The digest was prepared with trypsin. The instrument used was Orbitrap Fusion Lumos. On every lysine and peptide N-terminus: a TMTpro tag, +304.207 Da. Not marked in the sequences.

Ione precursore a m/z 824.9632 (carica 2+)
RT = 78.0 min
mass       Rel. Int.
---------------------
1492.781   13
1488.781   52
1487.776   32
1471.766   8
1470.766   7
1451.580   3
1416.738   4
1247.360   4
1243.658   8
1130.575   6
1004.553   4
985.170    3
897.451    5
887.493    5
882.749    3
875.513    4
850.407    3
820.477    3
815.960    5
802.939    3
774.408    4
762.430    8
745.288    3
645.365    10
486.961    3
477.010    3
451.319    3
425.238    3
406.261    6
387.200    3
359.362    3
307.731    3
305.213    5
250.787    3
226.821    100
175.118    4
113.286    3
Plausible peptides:
- TLNELEQLTGAR (0.99)
Modified residues: only the fixed ones
Mass error: +0.1 ppm
Share of listed intensity explained: 21%
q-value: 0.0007
Labelled peaks:
175.118	y1
305.213	cleaved tag
387.200	y4-NH3
406.261	b1
645.365	y6
762.430	b4
774.408	y7
815.960	p-H2O²⁺
875.513	b5
887.493	y8
1004.553	b6
1130.575	y10
1243.658	y11